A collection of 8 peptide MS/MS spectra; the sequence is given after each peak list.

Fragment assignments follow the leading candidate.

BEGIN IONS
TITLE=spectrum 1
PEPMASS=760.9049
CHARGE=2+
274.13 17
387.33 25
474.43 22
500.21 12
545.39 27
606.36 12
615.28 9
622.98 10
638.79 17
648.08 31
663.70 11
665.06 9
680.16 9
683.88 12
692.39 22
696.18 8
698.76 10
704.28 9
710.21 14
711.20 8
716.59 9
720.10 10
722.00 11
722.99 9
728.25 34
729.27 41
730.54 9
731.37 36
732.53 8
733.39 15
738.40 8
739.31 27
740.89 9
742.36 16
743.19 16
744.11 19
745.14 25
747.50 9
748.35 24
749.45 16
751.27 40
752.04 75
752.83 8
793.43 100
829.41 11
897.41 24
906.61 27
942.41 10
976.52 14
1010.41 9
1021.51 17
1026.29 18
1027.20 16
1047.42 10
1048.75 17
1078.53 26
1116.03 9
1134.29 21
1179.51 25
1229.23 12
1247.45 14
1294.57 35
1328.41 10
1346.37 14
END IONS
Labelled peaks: y2 274.13, y3 387.33, y4 474.43, y5 545.39, y6 692.39, y7 793.43, y8 906.61, y9 1021.51, y10 1078.53, y11 1179.51, y12 1294.57, y12++ 648.08, b5 500.21, b6 615.28, b7 728.25, b8 829.41, b9 976.52, b10 1047.42, b12 1247.45, b7-H2O 710.21, parent-H2O++ 752.04, b7-H2O isotope 711.20
Likeliest peptide: LLDTGDITM[Oxidation]ASIVR (confidence 0.99)
Modified residues: oxidation on M9
Calculated mass: 1519.7916 Da
Observed mass: 1519.795 Da

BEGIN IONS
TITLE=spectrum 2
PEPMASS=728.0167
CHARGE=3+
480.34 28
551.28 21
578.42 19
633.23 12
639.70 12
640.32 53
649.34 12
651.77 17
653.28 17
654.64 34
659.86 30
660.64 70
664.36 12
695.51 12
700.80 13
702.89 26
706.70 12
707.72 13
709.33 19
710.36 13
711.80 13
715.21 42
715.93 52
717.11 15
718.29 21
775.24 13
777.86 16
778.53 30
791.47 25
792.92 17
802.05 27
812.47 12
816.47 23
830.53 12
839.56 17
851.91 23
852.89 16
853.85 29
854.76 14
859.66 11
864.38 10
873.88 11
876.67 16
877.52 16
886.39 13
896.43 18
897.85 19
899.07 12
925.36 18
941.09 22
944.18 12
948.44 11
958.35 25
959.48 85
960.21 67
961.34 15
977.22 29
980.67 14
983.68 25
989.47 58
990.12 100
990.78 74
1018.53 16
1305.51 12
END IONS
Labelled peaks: y4 480.34, y5 551.28, y6 664.36, y7 778.53, y8 877.52, y9 948.44, y13++ 659.86, y14++ 695.51, y16++ 812.47, y17++ 876.67, y18++ 941.09, y19++ 990.78, b8 864.38, b13++ 653.28, b14++ 702.89, b16++ 816.47, b17++ 851.91, b19++ 990.12, b20++ 1018.53, b9-H2O 959.48
Likeliest peptide: SDVEQAYALGEAAVNLAM[Oxidation]EGK (confidence 0.99)
Modified residues: oxidation on M18
Calculated mass: 2181.0260 Da
Observed mass: 2181.028 Da

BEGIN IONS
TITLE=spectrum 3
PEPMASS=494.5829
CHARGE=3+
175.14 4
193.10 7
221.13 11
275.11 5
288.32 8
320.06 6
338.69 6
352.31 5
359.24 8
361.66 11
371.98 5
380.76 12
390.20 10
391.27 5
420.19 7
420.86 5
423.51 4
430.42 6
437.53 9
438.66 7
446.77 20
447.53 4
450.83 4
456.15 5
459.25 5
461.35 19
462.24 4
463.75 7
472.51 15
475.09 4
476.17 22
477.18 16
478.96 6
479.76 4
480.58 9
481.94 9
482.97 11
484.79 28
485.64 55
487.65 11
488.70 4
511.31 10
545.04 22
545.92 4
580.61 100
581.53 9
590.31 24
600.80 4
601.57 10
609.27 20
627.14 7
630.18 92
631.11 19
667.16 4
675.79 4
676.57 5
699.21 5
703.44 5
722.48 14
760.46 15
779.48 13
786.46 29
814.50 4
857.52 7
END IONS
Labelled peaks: y1 175.14, y4 461.35, y5 590.31, y6 703.44, y7 760.46, y7++ 380.76, y8++ 437.53, b6 609.27, b7 722.48, b7++ 361.66, b8 779.48, b8++ 390.20, b9++ 446.77, b10++ 511.31, y4 isotope 462.24
Likeliest peptide: HVSGEVIGLENDGR (confidence 0.98)
Modified residues: none
Calculated mass: 1480.7270 Da
Observed mass: 1480.727 Da

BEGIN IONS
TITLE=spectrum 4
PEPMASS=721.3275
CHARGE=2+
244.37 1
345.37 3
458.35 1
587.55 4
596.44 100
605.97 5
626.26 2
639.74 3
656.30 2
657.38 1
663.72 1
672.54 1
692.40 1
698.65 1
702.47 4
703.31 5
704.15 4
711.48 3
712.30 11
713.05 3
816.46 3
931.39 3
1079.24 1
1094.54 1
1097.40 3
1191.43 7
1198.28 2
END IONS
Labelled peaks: y3 345.37, y4 458.35, y6 702.47, y7 816.46, y8 931.39, y10 1191.43, y10++ 596.44, y11++ 639.74, b5 626.26, b9 1097.40, b10 1198.28
Likeliest peptide: YSPYDNDEITPK (confidence 0.99)
Modified residues: none
Calculated mass: 1440.6409 Da
Observed mass: 1440.640 Da

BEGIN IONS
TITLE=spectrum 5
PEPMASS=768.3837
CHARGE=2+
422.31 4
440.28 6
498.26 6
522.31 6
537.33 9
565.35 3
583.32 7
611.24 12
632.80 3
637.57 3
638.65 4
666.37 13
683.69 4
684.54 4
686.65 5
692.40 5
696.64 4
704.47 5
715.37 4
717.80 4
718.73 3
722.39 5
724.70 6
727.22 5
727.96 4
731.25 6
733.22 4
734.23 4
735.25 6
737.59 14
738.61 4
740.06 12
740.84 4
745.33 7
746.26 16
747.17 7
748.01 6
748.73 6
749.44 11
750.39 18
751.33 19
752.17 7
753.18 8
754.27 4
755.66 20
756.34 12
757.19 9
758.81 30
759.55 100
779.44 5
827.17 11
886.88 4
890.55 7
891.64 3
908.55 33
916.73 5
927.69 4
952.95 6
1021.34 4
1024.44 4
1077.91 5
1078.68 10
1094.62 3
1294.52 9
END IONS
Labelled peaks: y4 422.31, y5 537.33, y6 666.37, y7 779.44, y8 908.55, y10 1078.68, y12 1294.52, y8-H2O 890.55, b4-H2O 440.28, b5-NH3 498.26, b6-NH3 611.24, parent-H2O++ 759.55, y8-H2O isotope 891.64
Likeliest peptide: QLTDGIELEDGFAK (confidence 0.99)
Modified residues: none
Calculated mass: 1534.7515 Da
Observed mass: 1534.753 Da

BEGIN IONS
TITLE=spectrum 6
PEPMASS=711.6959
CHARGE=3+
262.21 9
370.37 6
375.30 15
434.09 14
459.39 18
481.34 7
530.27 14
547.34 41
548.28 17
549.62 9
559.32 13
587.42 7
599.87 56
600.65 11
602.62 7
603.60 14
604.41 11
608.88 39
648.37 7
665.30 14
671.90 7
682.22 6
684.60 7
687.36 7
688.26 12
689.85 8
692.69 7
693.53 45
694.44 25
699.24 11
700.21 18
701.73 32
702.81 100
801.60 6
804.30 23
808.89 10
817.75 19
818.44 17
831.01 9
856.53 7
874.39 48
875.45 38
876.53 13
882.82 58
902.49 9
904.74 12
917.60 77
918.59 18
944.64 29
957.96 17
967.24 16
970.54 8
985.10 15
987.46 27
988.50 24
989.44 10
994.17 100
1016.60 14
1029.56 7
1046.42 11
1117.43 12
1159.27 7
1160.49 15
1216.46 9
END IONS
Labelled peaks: y7 804.30, y8 917.60, y8++ 459.39, y16++ 874.39, y18++ 967.24, b9 902.49, b12 1216.46, b12++ 608.88, b16++ 831.01, b18++ 944.64, b19++ 994.17, b5-H2O 481.34, b12-H2O++ 599.87, b19-H2O++ 985.10, b11++ or y10++ 559.32, b11 or y10 1117.43, y8 isotope 918.59
Likeliest peptide: TVNAIDSSNNTVIEDSNLVK (confidence 0.90)
Modified residues: none
Calculated mass: 2132.0597 Da
Observed mass: 2132.066 Da

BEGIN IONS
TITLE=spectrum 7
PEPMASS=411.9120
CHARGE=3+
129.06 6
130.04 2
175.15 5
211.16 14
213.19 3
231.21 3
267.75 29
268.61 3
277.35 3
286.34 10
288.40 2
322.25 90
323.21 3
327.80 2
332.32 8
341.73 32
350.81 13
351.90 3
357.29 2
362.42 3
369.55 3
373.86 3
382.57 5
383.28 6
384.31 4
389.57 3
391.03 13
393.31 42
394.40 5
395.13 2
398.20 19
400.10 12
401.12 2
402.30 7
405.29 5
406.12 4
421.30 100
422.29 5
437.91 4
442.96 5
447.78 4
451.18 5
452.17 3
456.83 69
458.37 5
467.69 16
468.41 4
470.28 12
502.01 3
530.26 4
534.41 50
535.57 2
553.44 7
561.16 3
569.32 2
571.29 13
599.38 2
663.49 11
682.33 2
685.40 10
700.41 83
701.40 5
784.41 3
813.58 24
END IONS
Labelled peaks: y1 175.15, y2 322.25, y3 421.30, y4 534.41, y4++ 267.75, y5 663.49, y5++ 332.32, b3 357.29, b4 470.28, b5 571.29, b5++ 286.34, b6 700.41, b6++ 350.81, b7 813.58, b8++ 456.83, b6-H2O++ 341.73, b7-H2O++ 398.20, b2-NH3 or y3++ 211.16, y3 isotope 422.29, y4 isotope 535.57, b6 isotope 701.40
Likeliest peptide: KVEITELVFR (confidence 0.99)
Modified residues: none
Calculated mass: 1232.7129 Da
Observed mass: 1232.714 Da

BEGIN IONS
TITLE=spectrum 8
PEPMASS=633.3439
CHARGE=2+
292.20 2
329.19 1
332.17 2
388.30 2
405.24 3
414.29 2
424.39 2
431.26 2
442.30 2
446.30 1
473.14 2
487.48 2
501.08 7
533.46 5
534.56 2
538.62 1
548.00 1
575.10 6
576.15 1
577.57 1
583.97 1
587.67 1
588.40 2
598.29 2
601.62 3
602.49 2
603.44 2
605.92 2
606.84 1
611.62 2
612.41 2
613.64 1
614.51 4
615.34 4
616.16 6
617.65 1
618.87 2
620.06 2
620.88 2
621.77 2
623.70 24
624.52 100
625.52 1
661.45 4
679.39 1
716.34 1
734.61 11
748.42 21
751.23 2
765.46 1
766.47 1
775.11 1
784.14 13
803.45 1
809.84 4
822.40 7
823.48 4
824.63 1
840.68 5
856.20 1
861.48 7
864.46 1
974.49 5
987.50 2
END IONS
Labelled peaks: y5 533.46, y6 661.45, y7 748.42, y8 861.48, y9 974.49, b3 405.24, b3-NH3 388.30, parent-H2O++ 624.52, y5 isotope 534.56
Likeliest peptide: QYIISQSALDK (confidence 0.99)
Modified residues: none
Calculated mass: 1264.6663 Da
Observed mass: 1264.673 Da

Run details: Species in the dataset: Bathymodiolus thermophilus and Bathymodiolus azoricus. Protein digestion was performed with trypsin. Low-resolution MS/MS; allow 0.5 m/z on fragment masses.